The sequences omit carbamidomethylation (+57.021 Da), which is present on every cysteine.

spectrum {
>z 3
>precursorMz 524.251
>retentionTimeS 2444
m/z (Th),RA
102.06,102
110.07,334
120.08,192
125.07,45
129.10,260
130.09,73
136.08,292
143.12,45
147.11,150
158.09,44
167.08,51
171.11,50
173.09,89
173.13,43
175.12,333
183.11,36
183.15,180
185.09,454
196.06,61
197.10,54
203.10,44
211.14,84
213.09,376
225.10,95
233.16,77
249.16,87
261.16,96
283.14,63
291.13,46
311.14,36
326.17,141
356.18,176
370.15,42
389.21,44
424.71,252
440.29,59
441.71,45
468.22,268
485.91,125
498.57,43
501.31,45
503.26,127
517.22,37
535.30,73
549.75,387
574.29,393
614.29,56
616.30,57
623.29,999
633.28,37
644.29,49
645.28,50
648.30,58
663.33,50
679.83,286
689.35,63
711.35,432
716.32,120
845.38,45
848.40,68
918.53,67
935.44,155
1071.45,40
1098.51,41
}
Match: DPIFYSHHANVDR
Confidence: toss-up
Other contenders: DPLFYSHHANVDR (toss-up)
Leucine and isoleucine cannot be told apart here.
Annotation (top candidate): y10++ = 623.29 | a2 = 185.09 | y6 = 711.35 | y5 = 574.29 | y9++ = 549.75 | b2 = 213.09 | Imm-H = 110.07 | y1 = 175.12 | Imm-Y = 136.08 | y11++ = 679.83 | y8++ = 468.22 | y7++ = 424.71 | Imm-F = 120.08 | int. PI-CO = 183.15 | y6++ = 356.18 | y8 = 935.44 | b3 = 326.17 | y4 = 503.26 | y12+++ = 485.91 | int. SH = 225.10 | int. PI = 211.14 | y7 = 848.40 | int. FY-CO = 283.14 | y10-H2O++ = 614.29 | int. SH-CO = 197.10 | y3 = 389.21 | y1-NH3 = 158.09 | y9 = 1098.51 | int. FY = 311.14

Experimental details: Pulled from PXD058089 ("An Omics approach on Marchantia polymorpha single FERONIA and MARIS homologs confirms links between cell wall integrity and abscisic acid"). The sample under study is from Marchantia polymorpha. The sample: run type: fraction series; material: thallus with rhizoids; pooled conditions: Tak-1, Tak-2, Mpfer-1, Mpmri-1; extract: strong cation exchange fractionation; fraction: SCX fraction 8. For digestion, trypsin was used. Fragment spectra were generated by HCD and measured on Q Exactive Plus.